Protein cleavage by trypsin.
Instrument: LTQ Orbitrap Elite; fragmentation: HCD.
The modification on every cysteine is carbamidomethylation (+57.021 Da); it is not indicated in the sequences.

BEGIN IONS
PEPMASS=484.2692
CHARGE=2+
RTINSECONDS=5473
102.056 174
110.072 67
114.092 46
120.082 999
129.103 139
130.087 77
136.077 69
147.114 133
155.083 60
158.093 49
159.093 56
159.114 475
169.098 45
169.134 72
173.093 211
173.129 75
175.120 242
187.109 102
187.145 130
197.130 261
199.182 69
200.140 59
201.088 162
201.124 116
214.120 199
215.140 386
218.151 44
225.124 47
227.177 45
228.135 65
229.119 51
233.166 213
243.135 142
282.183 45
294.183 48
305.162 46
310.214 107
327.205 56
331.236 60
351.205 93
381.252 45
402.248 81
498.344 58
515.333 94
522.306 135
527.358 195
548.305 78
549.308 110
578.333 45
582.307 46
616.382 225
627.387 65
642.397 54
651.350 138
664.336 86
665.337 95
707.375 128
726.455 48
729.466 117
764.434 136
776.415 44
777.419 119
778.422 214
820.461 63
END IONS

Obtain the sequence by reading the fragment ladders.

The precursor ion at m/z 484.2692 carries charge 2+, so its neutral mass is 966.524 Da.

y series (read from the C-terminus; start 19.018, water plus a proton):
y1 147.114: +128.096 = K
y2 294.183: +147.069 = F
y3 351.205: +57.022 = G
y5 578.333: +227.128 = a gap (could be A + R, or L/I + N, or Q + V, in either order)
y6 707.375: +129.042 = E
y7 820.461: +113.086 = L/I
From the final y ion to the full peptide (MH+): 147.07 = F

These singly charged ions give only part of the sequence: FLE[227.128]GFK. Read L as L or I.

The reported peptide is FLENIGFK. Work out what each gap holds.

Gap 227.128 -> NI (227.127)
Its calculated mass is 966.517 Da, and the precursor gives 966.524.

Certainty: confident
Ions assigned:
ion	m/z
y1	147.11
y2	294.18
y3	351.21
y5	578.33
y6	707.38
y7	820.46
y1-H2O	129.10
y1-NH3	130.09
a2	233.17
Imm-E	102.06
Imm-F	120.08